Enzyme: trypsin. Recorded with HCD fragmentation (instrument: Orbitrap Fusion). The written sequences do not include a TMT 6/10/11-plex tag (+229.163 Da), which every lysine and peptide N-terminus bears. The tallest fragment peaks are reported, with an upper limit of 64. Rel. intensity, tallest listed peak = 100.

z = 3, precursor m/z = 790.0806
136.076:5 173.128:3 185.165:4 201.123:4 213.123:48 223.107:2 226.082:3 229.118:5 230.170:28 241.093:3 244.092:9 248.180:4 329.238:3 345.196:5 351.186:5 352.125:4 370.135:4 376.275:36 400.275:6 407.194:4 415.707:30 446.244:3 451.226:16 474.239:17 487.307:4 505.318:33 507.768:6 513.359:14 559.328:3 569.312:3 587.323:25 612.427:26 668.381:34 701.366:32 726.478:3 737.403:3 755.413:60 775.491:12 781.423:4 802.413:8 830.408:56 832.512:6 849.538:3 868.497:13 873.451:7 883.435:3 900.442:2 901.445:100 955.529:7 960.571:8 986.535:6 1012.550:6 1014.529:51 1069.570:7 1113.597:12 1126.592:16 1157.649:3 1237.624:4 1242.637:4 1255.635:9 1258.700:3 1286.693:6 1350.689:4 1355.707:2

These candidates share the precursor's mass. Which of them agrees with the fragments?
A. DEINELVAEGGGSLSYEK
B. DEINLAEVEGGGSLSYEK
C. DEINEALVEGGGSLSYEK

Answer: C
Series b and y, matched ions: 17 for A, 17 for B and 19 for C.

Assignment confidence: firm, 99%
Ion assignments: 376.275 = y1, 505.318 = y2, 668.381 = y3, 755.413 = y4, 868.497 = y5, 955.529 = y6, 1012.550 = y7, 1069.570 = y8, 1126.592 = y9, 1255.635 = y10, 345.196 = b1, 474.239 = b2, 587.323 = b3, 701.366 = b4, 830.408 = b5, 901.445 = b6, 1014.529 = b7, 1113.597 = b8, 1242.637 = b9, 487.307 = y2-H2O, 737.403 = y4-H2O, 1237.624 = y10-H2O, 569.312 = b3-H2O, 883.435 = b6-H2O, 446.244 = a2, 559.328 = a3, 802.413 = a5, 873.451 = a6, 986.535 = a7, 173.128 = internal SL-CO, 201.123 = internal SL, 226.082 = internal NE-H2O, 229.118 = internal VE, 244.092 = internal NE, 136.076 = imm Y, 230.170 = whole tag